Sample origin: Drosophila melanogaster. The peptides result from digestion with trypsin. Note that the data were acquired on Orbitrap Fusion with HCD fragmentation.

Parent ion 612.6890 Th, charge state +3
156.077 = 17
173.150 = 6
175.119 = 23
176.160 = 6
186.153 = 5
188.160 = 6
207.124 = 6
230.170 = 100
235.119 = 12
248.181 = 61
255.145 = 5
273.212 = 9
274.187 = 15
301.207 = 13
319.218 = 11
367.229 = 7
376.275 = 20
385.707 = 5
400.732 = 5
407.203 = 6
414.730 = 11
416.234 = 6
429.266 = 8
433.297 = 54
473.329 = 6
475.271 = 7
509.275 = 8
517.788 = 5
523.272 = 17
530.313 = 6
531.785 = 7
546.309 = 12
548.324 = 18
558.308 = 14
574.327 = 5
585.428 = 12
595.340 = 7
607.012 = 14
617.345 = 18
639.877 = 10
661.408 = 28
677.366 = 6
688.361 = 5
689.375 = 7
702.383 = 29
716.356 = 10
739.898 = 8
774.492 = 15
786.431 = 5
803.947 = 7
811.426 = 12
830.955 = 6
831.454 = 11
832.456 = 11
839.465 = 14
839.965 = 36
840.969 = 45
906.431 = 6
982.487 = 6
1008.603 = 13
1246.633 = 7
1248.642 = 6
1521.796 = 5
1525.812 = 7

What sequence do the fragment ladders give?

A precursor at m/z 612.6890 with charge 3+ means a neutral mass of 1835.045 Da.

y series, read from the C-terminus, beginning at water plus a proton (19.018):
y1 376.275: +357.257 = K(+229.16)
y2 433.297: +57.022 = G
y3 548.324: +115.027 = D
y4 661.408: +113.084 = L/I
y5 774.492: +113.084 = L/I
y7 1008.603: +234.111 = a gap that could be A + Y, or F + S, or H + P
Last y ion to whole peptide (MH+): 827.45 = residues not identified by this step

Starting from a proton (1.007), the b series reads from the N-terminus:
b1 301.207: +300.200 = A with the terminal +229.16
b2 429.266: +128.059 = Q
b3 558.308: +129.042 = E

Between the cleavages of b 558.308 and y 1008.603, by the precursor mass: 270.15 = a gap that could be N + R

From these steps alone: [TMT6plex]-AQE<270.15><234.111>LLDGK[TMT6plex]. L stands for leucine or isoleucine, which have the same mass.

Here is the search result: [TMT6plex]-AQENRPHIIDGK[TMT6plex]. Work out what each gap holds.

NR accounts for the 270.15 gap (calc. 270.144).
PH accounts for the 234.111 gap (calc. 234.112).
Peptide mass: 1835.042 Da (calculated).

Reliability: 99%
Matched peaks: 230.170 (cleaved tag) | 273.212 (a1) | 301.207 (b1) | 376.275 (y1) | 414.730 (b5 2+) | 429.266 (b2) | 433.297 (y2) | 523.272 (b7-NH3 2+) | 530.313 (a3) | 531.785 (b7 2+) | 548.324 (y3) | 558.308 (b3) | 607.012 (prec-NH3 3+) | 639.877 (y9 2+) | 661.408 (y4) | 702.383 (b10 2+) | 774.492 (y5) | 811.426 (b5-NH3) | 1008.603 (y7)